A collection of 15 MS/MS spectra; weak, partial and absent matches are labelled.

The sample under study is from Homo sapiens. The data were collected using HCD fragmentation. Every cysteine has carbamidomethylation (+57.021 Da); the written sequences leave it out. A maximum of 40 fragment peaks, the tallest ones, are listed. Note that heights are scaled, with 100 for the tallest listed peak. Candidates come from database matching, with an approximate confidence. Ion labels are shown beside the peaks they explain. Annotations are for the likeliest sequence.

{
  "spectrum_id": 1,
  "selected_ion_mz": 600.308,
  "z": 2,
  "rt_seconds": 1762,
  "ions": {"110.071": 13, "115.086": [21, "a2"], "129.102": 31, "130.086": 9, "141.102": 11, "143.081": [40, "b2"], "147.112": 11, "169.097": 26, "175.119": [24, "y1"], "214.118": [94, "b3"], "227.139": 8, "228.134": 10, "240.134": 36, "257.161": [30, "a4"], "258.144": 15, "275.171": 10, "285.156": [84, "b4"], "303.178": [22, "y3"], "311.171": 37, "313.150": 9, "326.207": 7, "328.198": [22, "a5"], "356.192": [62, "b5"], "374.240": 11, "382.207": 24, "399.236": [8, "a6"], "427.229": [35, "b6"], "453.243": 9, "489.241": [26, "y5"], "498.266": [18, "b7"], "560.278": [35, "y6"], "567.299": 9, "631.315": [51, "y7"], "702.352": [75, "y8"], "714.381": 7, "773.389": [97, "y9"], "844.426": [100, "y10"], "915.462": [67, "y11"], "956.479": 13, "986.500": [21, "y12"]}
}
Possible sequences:
- AAAAAAAAAAGEGAR (prob. 99%)
Chemical formula: C48H82N18O18 | Calculated mass: 1198.6054 Da | Organism: Homo sapiens

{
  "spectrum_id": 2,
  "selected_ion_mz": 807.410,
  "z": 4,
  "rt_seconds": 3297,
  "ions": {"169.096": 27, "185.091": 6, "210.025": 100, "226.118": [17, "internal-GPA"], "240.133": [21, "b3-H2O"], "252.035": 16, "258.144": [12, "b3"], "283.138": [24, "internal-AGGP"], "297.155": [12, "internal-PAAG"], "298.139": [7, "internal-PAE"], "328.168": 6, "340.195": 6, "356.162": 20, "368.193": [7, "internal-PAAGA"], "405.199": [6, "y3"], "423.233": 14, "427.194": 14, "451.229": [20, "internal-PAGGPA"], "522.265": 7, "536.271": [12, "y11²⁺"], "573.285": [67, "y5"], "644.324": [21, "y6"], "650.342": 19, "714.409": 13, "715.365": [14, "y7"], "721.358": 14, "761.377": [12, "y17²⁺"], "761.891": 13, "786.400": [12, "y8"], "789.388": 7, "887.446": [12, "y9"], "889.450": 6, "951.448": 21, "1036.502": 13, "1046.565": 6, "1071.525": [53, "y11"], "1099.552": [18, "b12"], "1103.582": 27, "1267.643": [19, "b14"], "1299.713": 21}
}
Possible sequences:
- IGSLICNVGAGGPAPAAGAAPAGGPAPSTAAAPAEEK (prob. 90%)
Chemical formula: C138H224N40O47S | Calculated mass: 3225.6088 Da | Organism: Homo sapiens

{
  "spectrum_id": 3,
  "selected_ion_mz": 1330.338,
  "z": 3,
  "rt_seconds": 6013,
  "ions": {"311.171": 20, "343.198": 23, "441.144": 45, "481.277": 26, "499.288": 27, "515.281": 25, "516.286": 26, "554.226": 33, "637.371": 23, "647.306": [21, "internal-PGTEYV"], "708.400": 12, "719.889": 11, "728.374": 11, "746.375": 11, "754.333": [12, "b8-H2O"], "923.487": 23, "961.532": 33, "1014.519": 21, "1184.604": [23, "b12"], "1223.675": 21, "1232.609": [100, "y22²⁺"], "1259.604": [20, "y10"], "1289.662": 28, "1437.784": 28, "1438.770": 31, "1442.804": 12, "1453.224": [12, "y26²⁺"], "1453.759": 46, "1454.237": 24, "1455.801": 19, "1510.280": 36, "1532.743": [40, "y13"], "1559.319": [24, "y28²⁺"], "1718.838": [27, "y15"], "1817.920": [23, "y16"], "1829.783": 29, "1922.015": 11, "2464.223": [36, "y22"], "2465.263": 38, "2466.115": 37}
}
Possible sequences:
- SISPSDNAVVLTNLLPGTEYVVSVSSVYEQHESTPLR with an M+1 precursor (prob. 20%)
- SISPSDNAVVLTN[+0.9840]LLPGTEYVVSVSSVYEQHESTPLR (prob. 20%)
- SISPSDN[+0.9840]AVVLTNLLPGTEYVVSVSSVYEQHESTPLR (prob. 20%)

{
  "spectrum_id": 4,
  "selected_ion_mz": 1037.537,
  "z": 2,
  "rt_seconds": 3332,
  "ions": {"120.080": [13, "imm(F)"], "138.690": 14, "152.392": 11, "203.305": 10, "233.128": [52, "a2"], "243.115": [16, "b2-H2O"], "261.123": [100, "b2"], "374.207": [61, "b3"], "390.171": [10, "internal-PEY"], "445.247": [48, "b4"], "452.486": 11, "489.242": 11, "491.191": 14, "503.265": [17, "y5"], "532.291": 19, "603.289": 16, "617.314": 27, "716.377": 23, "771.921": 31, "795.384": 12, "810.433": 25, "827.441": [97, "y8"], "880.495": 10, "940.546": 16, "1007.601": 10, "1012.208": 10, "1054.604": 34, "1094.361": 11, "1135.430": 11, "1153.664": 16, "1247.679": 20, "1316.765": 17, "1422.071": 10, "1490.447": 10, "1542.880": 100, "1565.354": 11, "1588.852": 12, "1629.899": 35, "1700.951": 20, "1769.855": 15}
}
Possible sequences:
- [+42.0106]-AFLASPEYVNLPINGNGKQ (prob. 90%)
Chemical formula: C94H144N24O29 | Calculated mass: 2073.0531 Da | Organism: Homo sapiens

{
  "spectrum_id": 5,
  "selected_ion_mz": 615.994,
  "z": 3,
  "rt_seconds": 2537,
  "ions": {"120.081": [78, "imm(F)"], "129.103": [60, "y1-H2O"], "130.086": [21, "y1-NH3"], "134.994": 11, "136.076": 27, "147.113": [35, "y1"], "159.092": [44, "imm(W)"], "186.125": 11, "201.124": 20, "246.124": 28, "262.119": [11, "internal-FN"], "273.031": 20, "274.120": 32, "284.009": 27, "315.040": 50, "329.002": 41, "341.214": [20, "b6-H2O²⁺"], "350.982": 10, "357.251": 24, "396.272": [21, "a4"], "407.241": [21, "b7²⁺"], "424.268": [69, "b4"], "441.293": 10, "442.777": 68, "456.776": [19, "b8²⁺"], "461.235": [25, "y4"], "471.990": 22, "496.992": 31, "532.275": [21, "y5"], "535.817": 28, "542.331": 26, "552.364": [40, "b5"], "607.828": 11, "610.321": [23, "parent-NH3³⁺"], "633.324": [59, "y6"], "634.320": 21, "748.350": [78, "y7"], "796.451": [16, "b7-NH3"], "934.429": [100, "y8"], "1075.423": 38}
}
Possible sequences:
- RGPIKFNVWDTAGQEK (prob. 99%)
Chemical formula: C83H128N24O24 | Calculated mass: 1844.9533 Da | Organism: Homo sapiens

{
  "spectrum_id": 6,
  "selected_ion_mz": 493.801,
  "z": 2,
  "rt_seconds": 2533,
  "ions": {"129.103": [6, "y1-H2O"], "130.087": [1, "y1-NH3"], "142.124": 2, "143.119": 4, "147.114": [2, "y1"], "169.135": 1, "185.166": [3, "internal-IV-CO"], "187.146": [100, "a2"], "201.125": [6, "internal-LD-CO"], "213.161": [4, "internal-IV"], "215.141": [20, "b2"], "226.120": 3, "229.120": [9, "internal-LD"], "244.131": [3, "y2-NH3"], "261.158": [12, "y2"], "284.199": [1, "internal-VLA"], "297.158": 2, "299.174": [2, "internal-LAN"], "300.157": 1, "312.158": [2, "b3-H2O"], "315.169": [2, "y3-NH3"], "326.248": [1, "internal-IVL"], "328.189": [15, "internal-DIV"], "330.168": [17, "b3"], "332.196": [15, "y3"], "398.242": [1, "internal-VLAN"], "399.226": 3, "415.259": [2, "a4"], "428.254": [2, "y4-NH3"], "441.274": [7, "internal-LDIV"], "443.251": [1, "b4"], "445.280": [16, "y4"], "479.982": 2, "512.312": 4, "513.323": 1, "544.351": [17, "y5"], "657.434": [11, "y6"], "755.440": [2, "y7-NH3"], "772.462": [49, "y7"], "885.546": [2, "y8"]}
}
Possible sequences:
- TLDIVLANK (prob. 99%)
Chemical formula: C44H79N11O14 | Calculated mass: 985.5808 Da | Organism: Homo sapiens

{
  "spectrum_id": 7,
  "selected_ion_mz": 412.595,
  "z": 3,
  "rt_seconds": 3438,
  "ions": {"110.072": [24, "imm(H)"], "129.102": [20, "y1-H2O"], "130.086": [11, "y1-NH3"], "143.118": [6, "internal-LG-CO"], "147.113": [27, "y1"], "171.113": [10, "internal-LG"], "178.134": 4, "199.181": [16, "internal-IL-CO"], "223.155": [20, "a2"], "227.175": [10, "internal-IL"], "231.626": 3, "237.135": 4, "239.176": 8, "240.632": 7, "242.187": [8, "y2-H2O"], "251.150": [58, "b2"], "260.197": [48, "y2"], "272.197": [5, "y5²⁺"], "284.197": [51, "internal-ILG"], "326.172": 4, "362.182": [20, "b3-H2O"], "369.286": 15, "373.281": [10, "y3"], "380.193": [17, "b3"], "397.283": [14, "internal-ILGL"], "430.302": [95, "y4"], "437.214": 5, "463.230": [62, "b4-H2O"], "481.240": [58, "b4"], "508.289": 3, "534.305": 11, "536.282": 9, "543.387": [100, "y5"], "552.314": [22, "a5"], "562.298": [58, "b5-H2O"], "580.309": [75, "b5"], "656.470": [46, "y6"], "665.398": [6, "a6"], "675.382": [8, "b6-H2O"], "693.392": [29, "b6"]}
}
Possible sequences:
- HLETVILGLLK (prob. 99%)
Chemical formula: C58H102N14O15 | Calculated mass: 1234.7649 Da

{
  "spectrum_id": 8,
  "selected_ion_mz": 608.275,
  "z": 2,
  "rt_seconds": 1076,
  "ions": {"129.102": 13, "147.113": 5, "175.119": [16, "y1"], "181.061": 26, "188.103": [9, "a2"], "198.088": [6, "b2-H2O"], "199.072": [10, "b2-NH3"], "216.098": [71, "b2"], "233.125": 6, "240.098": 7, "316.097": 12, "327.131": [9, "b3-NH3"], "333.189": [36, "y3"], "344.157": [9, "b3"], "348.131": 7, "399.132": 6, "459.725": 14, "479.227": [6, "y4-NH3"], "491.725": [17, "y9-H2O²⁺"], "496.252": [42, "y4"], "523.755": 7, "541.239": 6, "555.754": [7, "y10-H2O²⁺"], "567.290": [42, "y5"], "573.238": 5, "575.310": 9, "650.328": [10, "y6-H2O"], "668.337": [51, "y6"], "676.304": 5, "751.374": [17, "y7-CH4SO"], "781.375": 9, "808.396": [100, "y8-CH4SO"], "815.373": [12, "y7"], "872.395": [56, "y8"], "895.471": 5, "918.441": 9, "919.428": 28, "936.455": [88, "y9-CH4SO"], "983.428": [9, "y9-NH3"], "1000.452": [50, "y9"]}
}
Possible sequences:
- SQQGM[+15.9949]TAYGTR (prob. 99%)
Chemical formula: C48H78N16O19S | Calculated mass: 1214.5350 Da | Organism: Homo sapiens

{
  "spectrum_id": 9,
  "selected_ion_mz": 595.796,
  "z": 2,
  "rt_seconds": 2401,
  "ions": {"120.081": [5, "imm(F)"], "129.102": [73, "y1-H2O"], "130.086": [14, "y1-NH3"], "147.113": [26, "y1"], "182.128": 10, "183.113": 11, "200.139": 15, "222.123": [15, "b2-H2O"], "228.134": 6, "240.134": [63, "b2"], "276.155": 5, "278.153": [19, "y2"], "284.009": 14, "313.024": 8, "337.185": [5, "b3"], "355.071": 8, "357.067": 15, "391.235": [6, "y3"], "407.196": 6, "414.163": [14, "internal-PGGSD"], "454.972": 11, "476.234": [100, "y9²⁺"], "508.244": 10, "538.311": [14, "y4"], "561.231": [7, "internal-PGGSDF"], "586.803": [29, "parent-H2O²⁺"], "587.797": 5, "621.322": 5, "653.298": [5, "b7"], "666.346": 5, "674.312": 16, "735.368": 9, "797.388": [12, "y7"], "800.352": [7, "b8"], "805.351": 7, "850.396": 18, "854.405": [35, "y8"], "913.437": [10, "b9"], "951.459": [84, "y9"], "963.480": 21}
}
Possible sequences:
- [-17.0265]-QKPGGSDFLMK (prob. 99%)
Chemical formula: C53H83N13O16S | Calculated mass: 1189.5801 Da | Organism: Homo sapiens

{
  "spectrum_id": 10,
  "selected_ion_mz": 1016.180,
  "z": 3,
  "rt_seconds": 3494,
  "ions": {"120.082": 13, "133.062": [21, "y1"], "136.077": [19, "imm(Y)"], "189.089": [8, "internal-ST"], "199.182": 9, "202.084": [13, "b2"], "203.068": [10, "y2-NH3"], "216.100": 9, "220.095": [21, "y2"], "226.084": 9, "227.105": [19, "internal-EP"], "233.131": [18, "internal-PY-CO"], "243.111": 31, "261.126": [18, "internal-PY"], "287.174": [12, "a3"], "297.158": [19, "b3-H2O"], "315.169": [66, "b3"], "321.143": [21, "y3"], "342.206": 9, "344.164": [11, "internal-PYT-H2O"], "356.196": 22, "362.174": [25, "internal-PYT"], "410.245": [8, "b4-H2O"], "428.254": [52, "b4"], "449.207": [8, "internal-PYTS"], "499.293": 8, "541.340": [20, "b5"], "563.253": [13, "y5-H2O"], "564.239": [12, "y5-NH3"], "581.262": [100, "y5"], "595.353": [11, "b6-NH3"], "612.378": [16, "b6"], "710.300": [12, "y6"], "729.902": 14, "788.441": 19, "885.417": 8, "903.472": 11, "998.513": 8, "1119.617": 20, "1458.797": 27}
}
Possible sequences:
- NSLLIAPMPTASTAQILGNNESIEPYTSN (prob. 90%)
Chemical formula: C131H212N34O47S | Calculated mass: 3045.4965 Da | Organism: Homo sapiens

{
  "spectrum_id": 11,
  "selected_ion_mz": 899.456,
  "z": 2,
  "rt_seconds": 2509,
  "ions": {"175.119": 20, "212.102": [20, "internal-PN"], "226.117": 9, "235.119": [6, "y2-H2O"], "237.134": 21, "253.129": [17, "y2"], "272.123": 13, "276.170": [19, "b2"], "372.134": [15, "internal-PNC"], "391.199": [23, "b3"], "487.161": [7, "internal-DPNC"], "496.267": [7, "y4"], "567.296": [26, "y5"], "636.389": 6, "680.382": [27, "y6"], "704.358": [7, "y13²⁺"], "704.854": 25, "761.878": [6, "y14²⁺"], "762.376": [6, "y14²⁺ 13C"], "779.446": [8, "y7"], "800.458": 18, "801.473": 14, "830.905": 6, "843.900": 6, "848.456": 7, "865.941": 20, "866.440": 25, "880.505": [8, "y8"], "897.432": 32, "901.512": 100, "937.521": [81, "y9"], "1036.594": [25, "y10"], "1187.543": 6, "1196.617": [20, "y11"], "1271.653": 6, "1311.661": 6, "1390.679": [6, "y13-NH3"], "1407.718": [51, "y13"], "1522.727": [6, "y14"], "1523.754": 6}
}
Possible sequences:
- FKDPNCVGTVLASRPH (prob. 99%)
Chemical formula: C78H124N24O23S | Calculated mass: 1796.8992 Da | Organism: Homo sapiens

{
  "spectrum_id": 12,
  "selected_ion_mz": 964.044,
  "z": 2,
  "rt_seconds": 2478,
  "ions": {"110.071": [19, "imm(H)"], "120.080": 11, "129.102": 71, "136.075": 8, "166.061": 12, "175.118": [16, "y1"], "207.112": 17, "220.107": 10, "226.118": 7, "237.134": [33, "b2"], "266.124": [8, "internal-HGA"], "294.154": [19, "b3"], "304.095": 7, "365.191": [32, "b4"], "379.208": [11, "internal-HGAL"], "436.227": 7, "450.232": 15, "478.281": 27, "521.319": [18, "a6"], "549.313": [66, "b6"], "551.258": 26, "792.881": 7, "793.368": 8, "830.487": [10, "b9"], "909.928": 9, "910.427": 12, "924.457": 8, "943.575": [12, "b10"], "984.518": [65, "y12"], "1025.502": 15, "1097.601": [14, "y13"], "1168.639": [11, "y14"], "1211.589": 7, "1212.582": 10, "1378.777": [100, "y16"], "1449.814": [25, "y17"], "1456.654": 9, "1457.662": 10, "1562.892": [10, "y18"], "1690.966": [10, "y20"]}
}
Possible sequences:
- VHGALAPLAIPSAAAAAAAAGR (prob. 90%)
Chemical formula: C85H143N27O24 | Calculated mass: 1926.0799 Da | Organism: Homo sapiens

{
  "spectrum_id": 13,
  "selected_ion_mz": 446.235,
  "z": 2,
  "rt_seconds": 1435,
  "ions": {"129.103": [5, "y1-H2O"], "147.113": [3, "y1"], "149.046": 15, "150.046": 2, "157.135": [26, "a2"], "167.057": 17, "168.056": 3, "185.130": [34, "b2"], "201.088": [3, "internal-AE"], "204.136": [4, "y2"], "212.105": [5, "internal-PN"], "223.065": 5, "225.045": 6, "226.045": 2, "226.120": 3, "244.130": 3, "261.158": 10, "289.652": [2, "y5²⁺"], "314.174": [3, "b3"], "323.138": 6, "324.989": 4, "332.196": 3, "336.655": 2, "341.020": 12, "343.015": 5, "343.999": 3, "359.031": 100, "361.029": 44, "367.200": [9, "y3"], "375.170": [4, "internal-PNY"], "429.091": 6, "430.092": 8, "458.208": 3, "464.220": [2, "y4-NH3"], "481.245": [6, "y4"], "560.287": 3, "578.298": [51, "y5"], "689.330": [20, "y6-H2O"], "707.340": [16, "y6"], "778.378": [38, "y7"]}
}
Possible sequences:
- IAEPNYGK (prob. 99%)
Chemical formula: C40H62N10O13 | Calculated mass: 890.4498 Da | Organism: Homo sapiens

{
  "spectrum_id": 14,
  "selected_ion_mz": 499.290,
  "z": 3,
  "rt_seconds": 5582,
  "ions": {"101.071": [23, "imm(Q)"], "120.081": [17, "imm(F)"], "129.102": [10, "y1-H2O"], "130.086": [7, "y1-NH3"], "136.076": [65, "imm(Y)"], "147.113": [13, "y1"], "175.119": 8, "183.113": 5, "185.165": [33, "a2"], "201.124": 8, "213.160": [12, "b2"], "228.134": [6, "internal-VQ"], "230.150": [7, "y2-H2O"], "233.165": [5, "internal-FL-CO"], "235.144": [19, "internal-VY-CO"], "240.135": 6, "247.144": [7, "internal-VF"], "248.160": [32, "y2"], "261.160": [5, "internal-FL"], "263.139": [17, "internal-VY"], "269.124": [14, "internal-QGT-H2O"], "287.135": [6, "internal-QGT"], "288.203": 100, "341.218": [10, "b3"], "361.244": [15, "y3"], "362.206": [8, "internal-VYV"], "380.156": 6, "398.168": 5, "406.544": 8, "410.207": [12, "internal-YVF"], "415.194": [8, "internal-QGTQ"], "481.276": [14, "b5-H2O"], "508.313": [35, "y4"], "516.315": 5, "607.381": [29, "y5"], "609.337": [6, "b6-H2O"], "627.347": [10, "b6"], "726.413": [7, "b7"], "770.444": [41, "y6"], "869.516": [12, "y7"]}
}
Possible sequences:
- LVQGTQVYVFLTK (prob. 99%)
Chemical formula: C71H114N16O19 | Calculated mass: 1494.8446 Da | Organism: Homo sapiens

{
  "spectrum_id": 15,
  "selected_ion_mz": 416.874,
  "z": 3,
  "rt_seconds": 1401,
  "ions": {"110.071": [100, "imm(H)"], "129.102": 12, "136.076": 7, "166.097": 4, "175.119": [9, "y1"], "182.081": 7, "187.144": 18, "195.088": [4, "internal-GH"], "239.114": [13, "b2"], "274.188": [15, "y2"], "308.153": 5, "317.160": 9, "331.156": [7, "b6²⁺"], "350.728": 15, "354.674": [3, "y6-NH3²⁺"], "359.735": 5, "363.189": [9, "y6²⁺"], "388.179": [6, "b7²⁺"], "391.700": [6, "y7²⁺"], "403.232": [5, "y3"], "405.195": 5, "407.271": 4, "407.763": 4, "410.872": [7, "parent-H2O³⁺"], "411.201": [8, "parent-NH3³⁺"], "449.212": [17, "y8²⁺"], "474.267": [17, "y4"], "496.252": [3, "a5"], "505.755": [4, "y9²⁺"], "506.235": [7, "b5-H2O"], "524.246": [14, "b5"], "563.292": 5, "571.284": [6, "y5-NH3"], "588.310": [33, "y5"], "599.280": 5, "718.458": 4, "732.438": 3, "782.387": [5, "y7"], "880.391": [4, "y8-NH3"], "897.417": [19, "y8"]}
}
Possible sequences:
- HTIN[+0.9840]GHNAEVR (prob. 99%)
Chemical formula: C51H81N19O18 | Calculated mass: 1247.6007 Da | Organism: Homo sapiens